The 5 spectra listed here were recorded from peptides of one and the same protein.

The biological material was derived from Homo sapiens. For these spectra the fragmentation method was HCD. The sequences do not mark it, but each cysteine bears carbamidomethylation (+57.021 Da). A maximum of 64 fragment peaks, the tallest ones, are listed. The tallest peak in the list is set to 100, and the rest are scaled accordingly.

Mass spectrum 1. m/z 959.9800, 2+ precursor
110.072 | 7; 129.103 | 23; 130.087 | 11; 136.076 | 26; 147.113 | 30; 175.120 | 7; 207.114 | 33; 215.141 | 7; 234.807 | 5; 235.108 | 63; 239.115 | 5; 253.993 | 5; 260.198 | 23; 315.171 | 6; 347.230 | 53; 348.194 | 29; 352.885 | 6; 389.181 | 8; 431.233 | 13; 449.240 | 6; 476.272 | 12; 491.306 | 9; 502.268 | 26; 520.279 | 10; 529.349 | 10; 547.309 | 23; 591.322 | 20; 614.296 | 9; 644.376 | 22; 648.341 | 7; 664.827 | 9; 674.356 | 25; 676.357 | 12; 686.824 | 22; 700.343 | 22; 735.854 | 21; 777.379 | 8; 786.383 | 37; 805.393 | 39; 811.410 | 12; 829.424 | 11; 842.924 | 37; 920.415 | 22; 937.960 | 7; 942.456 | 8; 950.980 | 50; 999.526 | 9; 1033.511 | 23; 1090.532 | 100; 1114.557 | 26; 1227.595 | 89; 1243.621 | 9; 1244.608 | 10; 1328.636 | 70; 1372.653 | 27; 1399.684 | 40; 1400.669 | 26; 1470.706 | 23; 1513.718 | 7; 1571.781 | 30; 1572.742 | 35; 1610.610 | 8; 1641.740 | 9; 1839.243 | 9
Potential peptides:
1. AYLTAATHGLDEEAESLK [high, 99%]
Peak annotations:
110.072 | 7 "imm(H)"; 129.103 | 23 "y1-18"; 130.087 | 11 "y1-17"; 136.076 | 26 "imm(Y)"; 147.113 | 30 "y1"; 175.120 | 7 "unknown"; 207.114 | 33 "a2"; 215.141 | 7 "internal-LT"; 234.807 | 5 "unknown"; 235.108 | 63 "b2"; 239.115 | 5 "internal-TH"; 253.993 | 5 "unknown"; 260.198 | 23 "y2"; 315.171 | 6 "unknown"; 347.230 | 53 "y3"; 348.194 | 29 "b3"; 352.885 | 6 "unknown"; 389.181 | 8 "unknown"; 431.233 | 13 "b4-18"; 449.240 | 6 "b4"; 476.272 | 12 "y4"; 491.306 | 9 "unknown"; 502.268 | 26 "b5-18"; 520.279 | 10 "b5"; 529.349 | 10 "unknown"; 547.309 | 23 "y5"; 591.322 | 20 "b6"; 614.296 | 9 "y11^2"; 644.376 | 22 "unknown"; 648.341 | 7 "unknown"; 664.827 | 9 "y12^2"; 674.356 | 25 "b7-18"; 676.357 | 12 "y6"; 686.824 | 22 "b13^2"; 700.343 | 22 "y13^2"; 735.854 | 21 "y14^2"; 777.379 | 8 "y15-18^2"; 786.383 | 37 "y15^2"; 805.393 | 39 "y7"; 811.410 | 12 "b8-18"; 829.424 | 11 "b8"; 842.924 | 37 "y16^2"; 920.415 | 22 "y8"; 937.960 | 7 "unknown"; 942.456 | 8 "unknown"; 950.980 | 50 "prec-18^2"; 999.526 | 9 "b10"; 1033.511 | 23 "y9"; 1090.532 | 100 "y10"; 1114.557 | 26 "b11"; 1227.595 | 89 "y11"; 1243.621 | 9 "unknown"; 1244.608 | 10 "unknown"; 1328.636 | 70 "y12"; 1372.653 | 27 "b13"; 1399.684 | 40 "y13"; 1400.669 | 26 "unknown"; 1470.706 | 23 "y14"; 1513.718 | 7 "unknown"; 1571.781 | 30 "y15"; 1572.742 | 35 "b15"; 1610.610 | 8 "unknown"; 1641.740 | 9 "b16-18"; 1839.243 | 9 "unknown"

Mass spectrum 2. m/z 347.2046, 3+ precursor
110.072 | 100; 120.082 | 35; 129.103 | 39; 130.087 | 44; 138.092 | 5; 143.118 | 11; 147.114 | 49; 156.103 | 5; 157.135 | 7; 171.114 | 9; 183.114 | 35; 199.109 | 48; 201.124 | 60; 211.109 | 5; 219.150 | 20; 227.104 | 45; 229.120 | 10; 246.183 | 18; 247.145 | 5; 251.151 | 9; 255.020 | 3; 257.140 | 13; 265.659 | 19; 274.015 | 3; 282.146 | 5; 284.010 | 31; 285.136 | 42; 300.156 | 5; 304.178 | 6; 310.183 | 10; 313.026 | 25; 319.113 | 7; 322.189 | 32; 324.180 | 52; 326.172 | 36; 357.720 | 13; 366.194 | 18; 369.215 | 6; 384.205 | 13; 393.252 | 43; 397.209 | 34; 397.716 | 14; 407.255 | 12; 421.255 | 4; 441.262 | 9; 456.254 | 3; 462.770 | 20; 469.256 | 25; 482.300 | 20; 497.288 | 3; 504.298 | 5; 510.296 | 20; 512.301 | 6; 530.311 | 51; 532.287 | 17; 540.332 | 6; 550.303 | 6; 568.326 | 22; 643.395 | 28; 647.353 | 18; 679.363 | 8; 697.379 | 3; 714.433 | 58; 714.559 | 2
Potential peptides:
1. PEVALHFVK [high, 99%]
Peak annotations:
110.072 | 100 "imm(H)"; 120.082 | 35 "imm(F)"; 129.103 | 39 "y1-18"; 130.087 | 44 "y1-17"; 138.092 | 5 "unknown"; 143.118 | 11 "internal-VA-28"; 147.114 | 49 "y1"; 156.103 | 5 "unknown"; 157.135 | 7 "unknown"; 171.114 | 9 "internal-VA"; 183.114 | 35 "unknown"; 199.109 | 48 "a2"; 201.124 | 60 "internal-EV-28"; 211.109 | 5 "internal-EV-18"; 219.150 | 20 "internal-FV-28"; 227.104 | 45 "b2"; 229.120 | 10 "internal-EV"; 246.183 | 18 "y2"; 247.145 | 5 "internal-FV"; 251.151 | 9 "internal-LH"; 255.020 | 3 "unknown"; 257.140 | 13 "internal-HF-28"; 265.659 | 19 "y4^2"; 274.015 | 3 "unknown"; 282.146 | 5 "internal-EVA-18"; 284.010 | 31 "unknown"; 285.136 | 42 "internal-HF"; 300.156 | 5 "internal-EVA"; 304.178 | 6 "unknown"; 310.183 | 10 "unknown"; 313.026 | 25 "unknown"; 319.113 | 7 "unknown"; 322.189 | 32 "internal-ALH"; 324.180 | 52 "b6^2"; 326.172 | 36 "b3"; 357.720 | 13 "y6^2"; 366.194 | 18 "unknown"; 369.215 | 6 "a4"; 384.205 | 13 "internal-HFV"; 393.252 | 43 "y3"; 397.209 | 34 "b4"; 397.716 | 14 "b7^2"; 407.255 | 12 "y7^2"; 421.255 | 4 "internal-VALH"; 441.262 | 9 "unknown"; 456.254 | 3 "unknown"; 462.770 | 20 "y8-18^2"; 469.256 | 25 "internal-ALHF"; 482.300 | 20 "a5"; 497.288 | 3 "internal-LHFV"; 504.298 | 5 "unknown"; 510.296 | 20 "b5"; 512.301 | 6 "y4-18"; 530.311 | 51 "y4"; 532.287 | 17 "unknown"; 540.332 | 6 "unknown"; 550.303 | 6 "unknown"; 568.326 | 22 "unknown"; 643.395 | 28 "y5"; 647.353 | 18 "b6"; 679.363 | 8 "unknown"; 697.379 | 3 "unknown"; 714.433 | 58 "y6"; 714.559 | 2 "unknown"

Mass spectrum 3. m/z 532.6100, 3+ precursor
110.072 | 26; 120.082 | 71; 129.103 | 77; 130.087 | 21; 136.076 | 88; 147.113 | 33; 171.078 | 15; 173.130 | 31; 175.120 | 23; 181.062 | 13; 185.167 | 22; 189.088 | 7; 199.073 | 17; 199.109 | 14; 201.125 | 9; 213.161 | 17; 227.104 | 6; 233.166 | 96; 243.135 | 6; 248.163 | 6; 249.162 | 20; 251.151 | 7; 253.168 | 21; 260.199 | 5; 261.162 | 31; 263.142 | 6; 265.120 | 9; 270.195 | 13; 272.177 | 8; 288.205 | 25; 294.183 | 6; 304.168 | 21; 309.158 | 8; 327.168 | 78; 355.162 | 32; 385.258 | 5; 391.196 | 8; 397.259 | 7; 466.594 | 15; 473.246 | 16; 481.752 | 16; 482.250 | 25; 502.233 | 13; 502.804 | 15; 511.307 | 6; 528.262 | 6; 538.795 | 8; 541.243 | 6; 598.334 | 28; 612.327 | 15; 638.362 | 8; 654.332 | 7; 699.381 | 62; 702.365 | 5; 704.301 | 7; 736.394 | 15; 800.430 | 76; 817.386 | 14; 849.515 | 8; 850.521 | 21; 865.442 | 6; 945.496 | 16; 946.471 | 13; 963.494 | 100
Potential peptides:
1. ESGVFIYTTSNHIK [high, 99%]
Peak annotations:
110.072 | 26 "imm(H)"; 120.082 | 71 "imm(F)"; 129.103 | 77 "y1-18"; 130.087 | 21 "y1-17"; 136.076 | 88 "imm(Y)"; 147.113 | 33 "y1"; 171.078 | 15 "unknown"; 173.130 | 31 "unknown"; 175.120 | 23 "unknown"; 181.062 | 13 "unknown"; 185.167 | 22 "unknown"; 189.088 | 7 "a2"; 199.073 | 17 "b2-18"; 199.109 | 14 "unknown"; 201.125 | 9 "unknown"; 213.161 | 17 "unknown"; 227.104 | 6 "unknown"; 233.166 | 96 "internal-FI-28"; 243.135 | 6 "unknown"; 248.163 | 6 "unknown"; 249.162 | 20 "unknown"; 251.151 | 7 "internal-HI"; 253.168 | 21 "unknown"; 260.199 | 5 "y2"; 261.162 | 31 "internal-FI"; 263.142 | 6 "unknown"; 265.120 | 9 "internal-YT"; 270.195 | 13 "unknown"; 272.177 | 8 "unknown"; 288.205 | 25 "unknown"; 294.183 | 6 "unknown"; 304.168 | 21 "internal-GVF"; 309.158 | 8 "unknown"; 327.168 | 78 "unknown"; 355.162 | 32 "b4-18"; 385.258 | 5 "unknown"; 391.196 | 8 "internal-SGVF"; 397.259 | 7 "y3"; 466.594 | 15 "unknown"; 473.246 | 16 "y8-18^2"; 481.752 | 16 "unknown"; 482.250 | 25 "y8^2"; 502.233 | 13 "b5-18"; 502.804 | 15 "unknown"; 511.307 | 6 "unknown"; 528.262 | 6 "unknown"; 538.795 | 8 "y9^2"; 541.243 | 6 "unknown"; 598.334 | 28 "y5"; 612.327 | 15 "y10^2"; 638.362 | 8 "unknown"; 654.332 | 7 "unknown"; 699.381 | 62 "y6"; 702.365 | 5 "unknown"; 704.301 | 7 "unknown"; 736.394 | 15 "unknown"; 800.430 | 76 "y7"; 817.386 | 14 "unknown"; 849.515 | 8 "unknown"; 850.521 | 21 "unknown"; 865.442 | 6 "unknown"; 945.496 | 16 "unknown"; 946.471 | 13 "y8-17"; 963.494 | 100 "y8"

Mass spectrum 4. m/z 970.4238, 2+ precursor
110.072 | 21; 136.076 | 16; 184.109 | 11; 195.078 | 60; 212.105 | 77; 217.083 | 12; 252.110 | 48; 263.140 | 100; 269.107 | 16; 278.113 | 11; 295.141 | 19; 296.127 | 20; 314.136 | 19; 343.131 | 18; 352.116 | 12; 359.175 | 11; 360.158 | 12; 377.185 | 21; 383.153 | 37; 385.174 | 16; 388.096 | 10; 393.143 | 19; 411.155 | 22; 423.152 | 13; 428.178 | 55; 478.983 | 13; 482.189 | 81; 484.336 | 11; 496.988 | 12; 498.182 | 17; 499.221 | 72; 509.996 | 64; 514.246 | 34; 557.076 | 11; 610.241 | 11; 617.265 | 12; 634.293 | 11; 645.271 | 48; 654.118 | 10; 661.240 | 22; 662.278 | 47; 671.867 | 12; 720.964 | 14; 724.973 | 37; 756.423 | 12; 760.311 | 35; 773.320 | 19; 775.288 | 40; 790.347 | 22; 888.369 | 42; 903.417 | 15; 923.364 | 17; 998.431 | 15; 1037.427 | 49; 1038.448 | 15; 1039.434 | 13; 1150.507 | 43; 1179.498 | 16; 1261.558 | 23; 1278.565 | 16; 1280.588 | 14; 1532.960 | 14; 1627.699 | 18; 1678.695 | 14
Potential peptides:
1. NPTDAYQLNYDMHNPF [high, 99%]
Peak annotations:
110.072 | 21 "imm(H)"; 136.076 | 16 "imm(Y)"; 184.109 | 11 "a2"; 195.078 | 60 "b2-17"; 212.105 | 77 "b2"; 217.083 | 12 "internal-TD"; 252.110 | 48 "internal-HN"; 263.140 | 100 "y2"; 269.107 | 16 "internal-MH"; 278.113 | 11 "internal-NY"; 295.141 | 19 "b3-18"; 296.127 | 20 "b3-17"; 314.136 | 19 "internal-PTD"; 343.131 | 18 "unknown"; 352.116 | 12 "unknown"; 359.175 | 11 "y3-18"; 360.158 | 12 "y3-17"; 377.185 | 21 "y3"; 383.153 | 37 "internal-MHN"; 385.174 | 16 "internal-PTDA"; 388.096 | 10 "unknown"; 393.143 | 19 "internal-NYD"; 411.155 | 22 "b4-17"; 423.152 | 13 "unknown"; 428.178 | 55 "b4"; 478.983 | 13 "unknown"; 482.189 | 81 "b5-17"; 484.336 | 11 "unknown"; 496.988 | 12 "unknown"; 498.182 | 17 "internal-DMHN"; 499.221 | 72 "b5"; 509.996 | 64 "unknown"; 514.246 | 34 "y4"; 557.076 | 11 "unknown"; 610.241 | 11 "unknown"; 617.265 | 12 "unknown"; 634.293 | 11 "unknown"; 645.271 | 48 "y5"; 654.118 | 10 "unknown"; 661.240 | 22 "unknown"; 662.278 | 47 "b6"; 671.867 | 12 "unknown"; 720.964 | 14 "unknown"; 724.973 | 37 "unknown"; 756.423 | 12 "unknown"; 760.311 | 35 "y6"; 773.320 | 19 "b7-17"; 775.288 | 40 "unknown"; 790.347 | 22 "b7"; 888.369 | 42 "unknown"; 903.417 | 15 "b8"; 923.364 | 17 "y7"; 998.431 | 15 "unknown"; 1037.427 | 49 "y8"; 1038.448 | 15 "unknown"; 1039.434 | 13 "unknown"; 1150.507 | 43 "y9"; 1179.498 | 16 "unknown"; 1261.558 | 23 "y10-17"; 1278.565 | 16 "y10"; 1280.588 | 14 "unknown"; 1532.960 | 14 "unknown"; 1627.699 | 18 "y13"; 1678.695 | 14 "unknown"

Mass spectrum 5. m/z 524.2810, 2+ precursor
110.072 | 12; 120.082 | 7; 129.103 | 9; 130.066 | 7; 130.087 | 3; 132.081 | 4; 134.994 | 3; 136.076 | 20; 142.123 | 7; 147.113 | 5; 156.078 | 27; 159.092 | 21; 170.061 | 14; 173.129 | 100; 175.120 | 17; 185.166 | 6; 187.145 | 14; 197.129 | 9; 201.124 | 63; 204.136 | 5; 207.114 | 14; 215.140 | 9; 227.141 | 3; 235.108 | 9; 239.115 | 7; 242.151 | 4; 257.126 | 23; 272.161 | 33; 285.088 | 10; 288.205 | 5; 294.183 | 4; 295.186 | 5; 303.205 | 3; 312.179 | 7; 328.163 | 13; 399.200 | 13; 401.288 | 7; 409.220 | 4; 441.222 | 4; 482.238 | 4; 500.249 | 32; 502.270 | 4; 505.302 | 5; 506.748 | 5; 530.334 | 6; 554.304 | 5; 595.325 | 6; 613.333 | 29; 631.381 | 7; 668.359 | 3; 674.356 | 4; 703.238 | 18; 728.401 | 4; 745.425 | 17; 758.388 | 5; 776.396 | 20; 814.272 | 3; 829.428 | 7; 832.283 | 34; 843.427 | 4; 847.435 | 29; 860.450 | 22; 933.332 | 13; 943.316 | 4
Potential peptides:
1. SLAYLTAATH [high, 99%]
Peak annotations:
110.072 | 12 "imm(H)"; 120.082 | 7 "unknown"; 129.103 | 9 "unknown"; 130.066 | 7 "unknown"; 130.087 | 3 "unknown"; 132.081 | 4 "unknown"; 134.994 | 3 "unknown"; 136.076 | 20 "imm(Y)"; 142.123 | 7 "unknown"; 147.113 | 5 "unknown"; 156.078 | 27 "y1"; 159.092 | 21 "unknown"; 170.061 | 14 "unknown"; 173.129 | 100 "a2"; 175.120 | 17 "unknown"; 185.166 | 6 "unknown"; 187.145 | 14 "internal-LT-28"; 197.129 | 9 "internal-LT-18"; 201.124 | 63 "b2"; 204.136 | 5 "unknown"; 207.114 | 14 "internal-AY-28"; 215.140 | 9 "internal-LT"; 227.141 | 3 "unknown"; 235.108 | 9 "internal-AY"; 239.115 | 7 "y2-18"; 242.151 | 4 "unknown"; 257.126 | 23 "y2"; 272.161 | 33 "b3"; 285.088 | 10 "unknown"; 288.205 | 5 "unknown"; 294.183 | 4 "unknown"; 295.186 | 5 "unknown"; 303.205 | 3 "unknown"; 312.179 | 7 "unknown"; 328.163 | 13 "y3"; 399.200 | 13 "y4"; 401.288 | 7 "unknown"; 409.220 | 4 "unknown"; 441.222 | 4 "unknown"; 482.238 | 4 "y5-18"; 500.249 | 32 "y5"; 502.270 | 4 "unknown"; 505.302 | 5 "unknown"; 506.748 | 5 "unknown"; 530.334 | 6 "unknown"; 554.304 | 5 "unknown"; 595.325 | 6 "y6-18"; 613.333 | 29 "y6"; 631.381 | 7 "unknown"; 668.359 | 3 "unknown"; 674.356 | 4 "unknown"; 703.238 | 18 "unknown"; 728.401 | 4 "unknown"; 745.425 | 17 "unknown"; 758.388 | 5 "y7-18"; 776.396 | 20 "y7"; 814.272 | 3 "unknown"; 829.428 | 7 "y8-18"; 832.283 | 34 "unknown"; 843.427 | 4 "unknown"; 847.435 | 29 "y8"; 860.450 | 22 "unknown"; 933.332 | 13 "unknown"; 943.316 | 4 "unknown"

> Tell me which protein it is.
Coatomer subunit alpha (COPA, P53621).

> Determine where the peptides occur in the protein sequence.
ESGVFIYTTSNHIK (537-550), PEVALHFVK (635-643), SLAYLTAATH (756-765), AYLTAATHGLDEEAESLK (758-775), NPTDAYQLNYDMHNPF (1151-1166).

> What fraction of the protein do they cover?
Residue count: 59 covered of 1224 total (5%).